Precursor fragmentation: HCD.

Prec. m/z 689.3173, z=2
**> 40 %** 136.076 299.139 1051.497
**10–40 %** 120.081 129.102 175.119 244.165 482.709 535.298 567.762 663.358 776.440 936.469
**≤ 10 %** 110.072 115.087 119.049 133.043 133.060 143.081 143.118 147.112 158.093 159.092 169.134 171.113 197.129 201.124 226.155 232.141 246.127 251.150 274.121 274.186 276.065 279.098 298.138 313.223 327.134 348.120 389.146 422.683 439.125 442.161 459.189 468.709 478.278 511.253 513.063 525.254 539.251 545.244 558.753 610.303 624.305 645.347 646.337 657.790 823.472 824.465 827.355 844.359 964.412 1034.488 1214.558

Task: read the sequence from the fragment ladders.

For the precursor at m/z 689.3173 in charge state 2+, the neutral mass is 1376.620 Da.

The y ladder begins at 19.018 (water plus a proton) and is read from the C-terminus:
y1 175.119: +156.101 = R
y2 274.186: +99.067 = V
y4 478.278: +204.092 = a gap that fits F + G (order open)
y5 535.298: +57.020 = G
y6 663.358: +128.060 = Q
y7 776.440: +113.082 = L/I
y8 936.469: +160.029 = C(+57.02)
y9 1051.497: +115.028 = D
y10 1214.558: +163.061 = Y
Going from the last y ion to the whole peptide (MH+): 163.07 = Y

Reading the b ions from the N-terminus, with a proton (1.007) as the start:
b2 327.134: +326.127 = maybe Y + Y
b3 442.161: +115.027 = D

Partial sequence: YYDC(+57.02)LQG<204.092>VR. Leu and Ile weigh the same, so both are written L.

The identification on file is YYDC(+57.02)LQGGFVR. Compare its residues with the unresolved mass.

The gap of 204.092 is GF, calculated 204.090.
The whole peptide comes to 1376.618 Da, against 1376.620 measured.

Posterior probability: 0.99
Assigned peaks: y1 (175.119), y2 (274.186), y4 (478.278), y5 (535.298), y6 (663.358), y7 (776.440), y8 (936.469), y9 (1051.497), y10 (1214.558), b2 (327.134), b3 (442.161), y1-NH3 (158.093), a2 (299.139), int. C(+57.02)L-CO (246.127), int. C(+57.02)L (274.121), int. DC(+57.02) (276.065), int. YD (279.098), int. DC(+57.02)L (389.146), int. YDC(+57.02) (439.125), imm(F) (120.081), imm(C(cam)) (133.043), imm(Y) (136.076)